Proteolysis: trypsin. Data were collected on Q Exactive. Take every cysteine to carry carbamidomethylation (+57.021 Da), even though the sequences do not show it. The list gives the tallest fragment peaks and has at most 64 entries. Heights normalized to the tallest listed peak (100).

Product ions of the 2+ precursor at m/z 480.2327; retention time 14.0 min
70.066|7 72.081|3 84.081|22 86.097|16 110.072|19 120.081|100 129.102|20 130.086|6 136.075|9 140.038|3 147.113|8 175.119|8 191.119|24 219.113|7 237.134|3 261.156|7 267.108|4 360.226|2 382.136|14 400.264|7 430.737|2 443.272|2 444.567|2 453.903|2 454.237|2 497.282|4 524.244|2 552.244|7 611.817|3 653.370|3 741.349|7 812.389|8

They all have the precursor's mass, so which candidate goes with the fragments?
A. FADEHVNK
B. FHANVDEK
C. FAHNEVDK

A, i.e. FADEHVNK.

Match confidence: 99%
Annotated peaks:
* 120.081 = Imm-F
* 191.119 = a2
* 84.081 = Imm-K-NH3
* 129.102 = y1-H2O
* 110.072 = Imm-H
* 382.136 = internal-DEH
* 147.113 = y1
* 812.389 = y7
* 741.349 = y6
* 219.113 = b2
* 261.156 = y2
* 130.086 = y1-NH3
* 497.282 = y4
* 267.108 = internal-EH
* 237.134 = internal-HV
* 72.081 = Imm-V
* 360.226 = y3